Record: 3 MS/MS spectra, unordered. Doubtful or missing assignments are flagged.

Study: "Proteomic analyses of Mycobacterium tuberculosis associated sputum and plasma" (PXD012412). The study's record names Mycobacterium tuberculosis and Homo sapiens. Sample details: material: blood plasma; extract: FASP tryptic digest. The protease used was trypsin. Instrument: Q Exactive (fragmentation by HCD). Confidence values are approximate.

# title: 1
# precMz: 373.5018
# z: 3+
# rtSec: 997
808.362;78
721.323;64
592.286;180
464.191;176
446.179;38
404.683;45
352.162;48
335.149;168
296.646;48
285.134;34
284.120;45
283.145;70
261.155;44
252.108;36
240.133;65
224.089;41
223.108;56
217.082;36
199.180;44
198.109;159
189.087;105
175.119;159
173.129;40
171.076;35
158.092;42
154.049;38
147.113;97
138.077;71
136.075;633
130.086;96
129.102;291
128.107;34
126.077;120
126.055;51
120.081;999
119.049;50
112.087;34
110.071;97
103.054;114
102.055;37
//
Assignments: y1 (175.12) | y2 (335.15) | y3 (464.19) | y4 (592.29) | y4²⁺ (296.65) | y5 (721.32) | y6 (808.36) | y6²⁺ (404.68) | y1-NH3 (158.09) | y3-H2O (446.18) | y3-NH3²⁺ (224.09) | y5-H2O²⁺ (352.16) | a2 (283.15) | SE-CO internal (189.09) | SE internal (217.08) | immonium E (102.06) | immonium R-NH3 (112.09) | immonium F (120.08) | immonium Y (136.08)
Assignment: FYSEKEC[+57.0215]R (prob. 99%)

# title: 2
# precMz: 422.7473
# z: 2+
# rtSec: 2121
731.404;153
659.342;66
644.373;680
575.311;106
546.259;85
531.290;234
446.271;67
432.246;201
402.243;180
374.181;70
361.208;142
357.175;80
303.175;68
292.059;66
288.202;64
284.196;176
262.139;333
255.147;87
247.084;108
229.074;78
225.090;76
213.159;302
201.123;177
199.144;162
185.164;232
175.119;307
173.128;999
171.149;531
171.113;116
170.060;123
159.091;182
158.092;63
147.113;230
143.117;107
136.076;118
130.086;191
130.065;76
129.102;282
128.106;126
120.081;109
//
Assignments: y1 (175.12) | y4 (446.27) | y5 (575.31) | y7 (731.40) | b2 (171.11) | y1-NH3 (158.09) | a2 (143.12)
Assignment: IGVELTGR (prob. 80%); SILENLR (prob. 15%)

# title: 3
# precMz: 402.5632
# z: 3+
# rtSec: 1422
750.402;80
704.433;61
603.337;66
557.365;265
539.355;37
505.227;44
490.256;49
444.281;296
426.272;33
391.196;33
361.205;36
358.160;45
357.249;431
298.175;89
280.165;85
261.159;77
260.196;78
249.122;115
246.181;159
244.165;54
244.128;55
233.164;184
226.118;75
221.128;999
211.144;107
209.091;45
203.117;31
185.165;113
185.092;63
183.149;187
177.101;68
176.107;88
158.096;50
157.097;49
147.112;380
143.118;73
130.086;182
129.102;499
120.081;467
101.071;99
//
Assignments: y1 (147.11) | y2 (246.18) | y3 (361.21) | y4 (490.26) | y5 (603.34) | y6 (750.40) | y1-H2O (129.10) | y1-NH3 (130.09) | a2 (185.17) | LED internal (358.16) | DKF internal (391.20) | FLED internal (505.23) | immonium F (120.08)
Assignment: LVDKFLEDVK (prob. 99%)
Further peaks fit a co-eluting peptide: TFISPIK (2+, m/z 403.24): b2 (249.12) | y2 (260.20) | y3 (357.25) | y4 (444.28) | y5 (557.37) | y6 (704.43)